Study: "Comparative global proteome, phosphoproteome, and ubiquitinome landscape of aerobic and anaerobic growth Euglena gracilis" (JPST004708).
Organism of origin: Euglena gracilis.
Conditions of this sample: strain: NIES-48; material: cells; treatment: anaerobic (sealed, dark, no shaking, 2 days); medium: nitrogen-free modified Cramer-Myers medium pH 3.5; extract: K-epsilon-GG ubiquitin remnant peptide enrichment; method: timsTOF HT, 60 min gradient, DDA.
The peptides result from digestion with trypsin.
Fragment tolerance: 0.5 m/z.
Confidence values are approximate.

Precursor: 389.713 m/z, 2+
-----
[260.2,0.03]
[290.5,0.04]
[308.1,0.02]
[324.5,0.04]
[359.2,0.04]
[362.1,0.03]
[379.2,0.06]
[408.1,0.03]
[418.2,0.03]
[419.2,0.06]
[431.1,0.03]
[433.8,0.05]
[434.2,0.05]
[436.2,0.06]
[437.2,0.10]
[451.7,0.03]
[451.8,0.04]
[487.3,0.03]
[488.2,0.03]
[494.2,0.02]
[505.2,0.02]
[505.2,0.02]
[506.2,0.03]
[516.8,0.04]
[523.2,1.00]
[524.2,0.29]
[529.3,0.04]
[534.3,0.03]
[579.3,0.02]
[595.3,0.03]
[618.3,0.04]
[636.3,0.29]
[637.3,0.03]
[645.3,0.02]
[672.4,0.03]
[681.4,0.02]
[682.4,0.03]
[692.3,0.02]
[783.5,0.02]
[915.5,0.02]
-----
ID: AAISGFGR 99%
Monoisotopic mass: 777.4133 Da
Bonds covered: 4 of 7
Precursor neutral mass: 777.411 Da
Fragment ions: y3-NH3 362.1, y3 379.2, y4-NH3 419.2, y4 436.2, y5-H2O 505.2, y5-NH3 506.2, y5 523.2, y5 isotope 524.2, b6-H2O 529.3, y6-H2O 618.3, y6 636.3, y6 isotope 637.3